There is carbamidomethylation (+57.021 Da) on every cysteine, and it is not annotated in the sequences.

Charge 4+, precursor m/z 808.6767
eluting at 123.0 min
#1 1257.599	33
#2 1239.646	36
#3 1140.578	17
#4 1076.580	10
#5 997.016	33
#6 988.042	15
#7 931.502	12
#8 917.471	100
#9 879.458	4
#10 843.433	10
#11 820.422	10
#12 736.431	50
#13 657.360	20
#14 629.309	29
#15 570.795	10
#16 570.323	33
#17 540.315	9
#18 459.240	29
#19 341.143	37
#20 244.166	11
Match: ATGQPLTKVEDVPVKPSNIPNEPYSPTQPK
Estimated confidence: 85%
Alternative assignments: ATGKPLTQVDEVPVKPSNIPNEPYSPTQPK (5%)
More than one peptide fits the precursor and some of the fragments.
Modifications: none; Chemical formula: C144H231N37O47; Theoretical neutral mass: 3230.6823 Da; Cleavages seen: 9 of 29; Observed mass: 3230.678 Da
Identified fragments (top candidate): y(2) 244.166 | y(5) 570.323 | y(6) 657.360 | y(7) 820.422 | y(8) 917.471 | y(8)^2 459.240 | y(11) 1257.599 | y(11)^2 629.309 | y(18)^2 997.016 | b(11) 1140.578 | b(11)^2 570.795 | b(12) 1239.646 | b(18)^2 931.502 | b(19)^2 988.042 | b(4)-17 341.143

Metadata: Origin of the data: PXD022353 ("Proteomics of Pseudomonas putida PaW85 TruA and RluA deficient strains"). This sample is of Pseudomonas putida KT2440 origin. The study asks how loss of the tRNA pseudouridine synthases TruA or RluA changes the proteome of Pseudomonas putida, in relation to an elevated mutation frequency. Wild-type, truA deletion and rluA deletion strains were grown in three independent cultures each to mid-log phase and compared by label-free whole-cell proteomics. Sample details: strain: PaW85 (KT2440 isogenic); material: whole cells; genotype: rluA deletion; medium: M9 glucose + casamino acids; time: mid-log phase. Digestion was done with trypsin. The instrument used was LTQ Orbitrap XL.